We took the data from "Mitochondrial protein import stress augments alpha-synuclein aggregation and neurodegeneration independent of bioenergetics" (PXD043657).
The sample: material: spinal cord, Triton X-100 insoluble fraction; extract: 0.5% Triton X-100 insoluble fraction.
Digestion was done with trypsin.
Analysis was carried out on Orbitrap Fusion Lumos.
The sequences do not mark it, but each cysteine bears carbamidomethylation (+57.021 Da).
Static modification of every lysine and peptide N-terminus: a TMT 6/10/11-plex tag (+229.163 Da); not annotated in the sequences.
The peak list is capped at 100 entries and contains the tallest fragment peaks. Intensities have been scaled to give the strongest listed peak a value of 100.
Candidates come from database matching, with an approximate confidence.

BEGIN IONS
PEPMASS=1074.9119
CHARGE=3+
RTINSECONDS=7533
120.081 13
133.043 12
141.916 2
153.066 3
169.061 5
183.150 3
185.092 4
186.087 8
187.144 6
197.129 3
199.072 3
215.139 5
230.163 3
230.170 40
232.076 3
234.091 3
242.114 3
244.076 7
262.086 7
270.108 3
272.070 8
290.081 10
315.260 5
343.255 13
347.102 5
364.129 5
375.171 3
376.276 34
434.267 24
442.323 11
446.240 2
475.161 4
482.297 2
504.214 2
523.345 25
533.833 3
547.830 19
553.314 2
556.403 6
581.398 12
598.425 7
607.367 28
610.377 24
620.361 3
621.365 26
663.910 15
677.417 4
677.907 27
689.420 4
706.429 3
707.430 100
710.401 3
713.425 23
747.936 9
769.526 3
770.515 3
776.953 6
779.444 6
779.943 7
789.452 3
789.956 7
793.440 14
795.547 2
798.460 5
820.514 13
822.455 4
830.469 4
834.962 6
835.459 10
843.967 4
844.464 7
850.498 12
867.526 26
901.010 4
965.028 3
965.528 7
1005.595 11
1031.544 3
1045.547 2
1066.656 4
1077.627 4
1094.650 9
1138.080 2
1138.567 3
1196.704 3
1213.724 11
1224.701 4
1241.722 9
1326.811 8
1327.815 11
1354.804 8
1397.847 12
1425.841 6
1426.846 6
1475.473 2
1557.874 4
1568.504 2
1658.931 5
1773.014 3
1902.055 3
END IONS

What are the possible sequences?
LVRPGDINFLACTLECEGQLPSFK (prob. 99%)

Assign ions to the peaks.
- imm(F), 120.08
- imm(C(cam)), 133.04
- int(PS), 185.09
- int(GQ), 186.09
- int(TL-CO), 187.14
- int(TL-H2O), 197.13
- int(TL), 215.14
- intact tag, 230.17
- int(AC), 232.08
- int(CT-CO), 234.09
- int(CT-H2O), 244.08
- int(CT), 262.09
- int(PGD), 270.11
- int(EC-H2O), 272.07
- int(EC), 290.08
- a1, 315.26
- b1, 343.26
- int(CEG), 347.10
- int(CTL), 375.17
- y1, 376.28
- b6^2, 434.27
- b2, 442.32
- int(NFLA), 446.24
- int(CEGQ), 475.16
- b7-NH3^2, 482.30
- int(CTLE), 504.21
- y2, 523.35
- b8^2, 547.83
- b3-NH3, 581.40
- b3, 598.43
- y3, 610.38
- b9^2, 621.37
- b10^2, 677.91
- y4-H2O, 689.42
- y4, 707.43
- b11^2, 713.43
- b12^2, 793.44
- y5, 820.51
- b13-H2O^2, 834.96
- b13-NH3^2, 835.46
- b13^2, 843.97
- b13^2 iso1, 844.46
- b6-NH3, 850.50
- b6, 867.53
- b15^2, 965.03
- y7, 1005.60
- a8, 1066.66
- b8-NH3, 1077.63
- b8, 1094.65
- b18^2, 1138.08
- a9, 1213.72
- b9-NH3, 1224.70
- b9, 1241.72
- a10, 1326.81
- a10 iso1, 1327.82
- b10, 1354.80
- a11, 1397.85
- b11, 1425.84
- b11 iso1, 1426.85